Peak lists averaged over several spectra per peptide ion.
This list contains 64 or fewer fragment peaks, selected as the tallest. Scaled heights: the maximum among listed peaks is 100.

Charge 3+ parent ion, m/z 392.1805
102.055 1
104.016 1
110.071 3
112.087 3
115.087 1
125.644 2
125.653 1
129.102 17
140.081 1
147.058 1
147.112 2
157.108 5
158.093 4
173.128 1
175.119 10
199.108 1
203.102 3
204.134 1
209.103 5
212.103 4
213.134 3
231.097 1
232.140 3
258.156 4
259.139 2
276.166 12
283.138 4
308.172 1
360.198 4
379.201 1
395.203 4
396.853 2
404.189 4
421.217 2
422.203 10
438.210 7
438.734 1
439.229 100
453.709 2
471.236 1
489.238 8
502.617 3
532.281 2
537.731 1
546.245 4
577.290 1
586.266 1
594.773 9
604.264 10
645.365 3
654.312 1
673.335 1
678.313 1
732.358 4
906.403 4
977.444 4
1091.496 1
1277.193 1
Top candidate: PNAC(+57.02)KDEQGR
Assignment confidence: confident
Runners-up: none
Modified residues: carbamidomethylation on C4 | Matched intensity: 21% | Bond coverage: 8 of 9 | Order not fixed by the main ion series: P1-N2
Marked peaks: {"102.055": "imm E", "112.087": "imm R-NH3", "157.108": "y_1-H2O", "158.093": "y_1-NH3", "175.119": "y_1", "212.103": "b_2", "232.140": "y_2", "283.138": "b_3", "360.198": "y_3", "471.236": "y_4-H2O", "489.238": "y_4", "586.266": "y_5-H2O", "604.264": "y_5", "732.358": "y_6"}

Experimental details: Sample origin: Escherichia coli. How were the ions fragmented? By HCD.